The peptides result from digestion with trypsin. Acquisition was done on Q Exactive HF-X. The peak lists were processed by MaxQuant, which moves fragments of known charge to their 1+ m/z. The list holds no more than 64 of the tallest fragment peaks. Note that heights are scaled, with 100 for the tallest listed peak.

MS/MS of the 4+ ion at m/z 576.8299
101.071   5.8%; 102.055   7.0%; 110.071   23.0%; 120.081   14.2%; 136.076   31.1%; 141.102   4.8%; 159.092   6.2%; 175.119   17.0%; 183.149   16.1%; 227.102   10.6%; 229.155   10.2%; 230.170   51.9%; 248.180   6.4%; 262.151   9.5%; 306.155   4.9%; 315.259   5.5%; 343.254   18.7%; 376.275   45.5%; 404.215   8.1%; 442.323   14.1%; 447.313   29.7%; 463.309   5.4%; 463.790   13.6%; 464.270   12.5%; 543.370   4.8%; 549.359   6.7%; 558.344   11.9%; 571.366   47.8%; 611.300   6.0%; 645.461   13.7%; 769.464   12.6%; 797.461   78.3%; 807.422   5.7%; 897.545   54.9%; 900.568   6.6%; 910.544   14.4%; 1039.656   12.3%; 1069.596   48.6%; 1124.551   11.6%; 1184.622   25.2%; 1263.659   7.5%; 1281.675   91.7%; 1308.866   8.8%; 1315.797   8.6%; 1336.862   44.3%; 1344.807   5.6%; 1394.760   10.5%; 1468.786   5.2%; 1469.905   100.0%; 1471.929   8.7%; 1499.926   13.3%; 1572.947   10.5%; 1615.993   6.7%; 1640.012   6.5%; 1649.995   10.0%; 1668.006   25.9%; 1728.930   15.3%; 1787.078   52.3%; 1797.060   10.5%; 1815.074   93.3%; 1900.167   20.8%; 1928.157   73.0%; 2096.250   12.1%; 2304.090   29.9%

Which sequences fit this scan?
[TMT6plex]-IVEPEILPDGDHDLK[TMT6plex]R
Conf.: 99%
Not ruled out: none found

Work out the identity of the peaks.
102.055 Imm-E, 110.071 Imm-H, 175.119 y1, 230.170 tag ion, 315.259 a1, 343.254 b1, 442.323 b2, 543.370 a3, 571.366 b3, 645.461 y3, 769.464 a5, 797.461 b5, 897.545 y5, 910.544 b6, 1069.596 y7, 1184.622 y8, 1263.659 y9-H2O, 1281.675 y9, 1394.760 y10

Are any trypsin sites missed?
1, namely after K15.

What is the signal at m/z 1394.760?
The peak at m/z 1394.760 is y10: the last 10 residues (LPDGDHDLKR), charge 1+.

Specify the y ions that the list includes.
y1, y3, y5, y7, y8, y9 and y10.

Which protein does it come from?
Fructose-bisphosphate aldolase C (ALDOC, P09972), residues 186 to 201 (other genes whose proteins hold it: 1).